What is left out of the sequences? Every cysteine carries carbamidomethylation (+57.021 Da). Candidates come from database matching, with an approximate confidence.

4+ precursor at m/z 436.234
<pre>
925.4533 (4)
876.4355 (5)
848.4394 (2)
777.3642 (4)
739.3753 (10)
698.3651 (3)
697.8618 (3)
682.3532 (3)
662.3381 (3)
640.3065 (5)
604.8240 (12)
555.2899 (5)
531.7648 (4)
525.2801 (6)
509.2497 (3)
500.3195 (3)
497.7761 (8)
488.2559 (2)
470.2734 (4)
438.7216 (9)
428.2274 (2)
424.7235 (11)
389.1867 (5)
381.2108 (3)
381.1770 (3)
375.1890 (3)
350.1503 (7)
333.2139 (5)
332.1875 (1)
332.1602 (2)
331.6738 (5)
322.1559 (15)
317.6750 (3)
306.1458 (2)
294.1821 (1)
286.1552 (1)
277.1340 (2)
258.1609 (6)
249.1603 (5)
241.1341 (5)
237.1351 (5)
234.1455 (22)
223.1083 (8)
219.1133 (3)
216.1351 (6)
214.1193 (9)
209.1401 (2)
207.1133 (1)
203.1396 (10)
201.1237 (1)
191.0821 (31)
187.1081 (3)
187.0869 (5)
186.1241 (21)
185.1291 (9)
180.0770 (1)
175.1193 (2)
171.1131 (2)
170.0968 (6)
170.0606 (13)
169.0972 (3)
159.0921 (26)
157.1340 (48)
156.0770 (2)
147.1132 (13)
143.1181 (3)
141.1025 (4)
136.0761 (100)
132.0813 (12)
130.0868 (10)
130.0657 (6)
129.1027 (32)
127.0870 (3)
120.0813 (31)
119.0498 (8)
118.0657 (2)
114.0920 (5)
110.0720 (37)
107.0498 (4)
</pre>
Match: ALYWVDGRVPDHVSK
Reliability: 0.99
Other candidates: n/a
Chemical formula: C80H120N22O22 | Theoretical neutral mass: 1740.8948 Da | Explained intensity: 56% | Cleavages seen: 10 of 14 | Protein match: Apolipoprotein B (APOB, A0A3Q2HRX3) | Protein positions: 713-727 | Taxon: Equus caballus
Peaks accounted for:
- y1, 147.1132
- y2, 234.1455
- y3, 333.2139
- y4, 470.2734
- y6, 682.3532
- y9^2, 497.7761
- y9^3, 332.1875
- y10^2, 555.2899
- y11^2, 604.8240
- y12^2, 697.8618
- b2, 185.1291
- y1-18, 129.1027
- y1-17, 130.0868
- y2-18, 216.1351
- a2, 157.1340
- int(VS-18), 169.0972
- int(VS), 187.1081
- int(HV-28), 209.1401
- int(HV), 237.1351
- int(WV-28), 258.1609
- int(WV), 286.1552
- int(YW-28), 322.1559
- int(YW), 350.1503
- int(VDGR), 428.2274
- imm(H), 110.0720
- imm(Y), 136.0761
- imm(W), 159.0921
- y12^2 13C, 698.3651

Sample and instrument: The sample originates from Equus caballus. Hyaluronidase treatment, centrifugation and filtration; optional ProteoMiner enrichment; RapiGest, DTT/iodoacetamide, optional Lys-C then trypsin digestion; nanoLC C18 (30-90 min gradient) on Q Exactive HF, positive-mode data-dependent top-10 HCD. The sample: material: synovial fluid; digestion: Lys-C then trypsin. The proteins underwent trypsin digestion.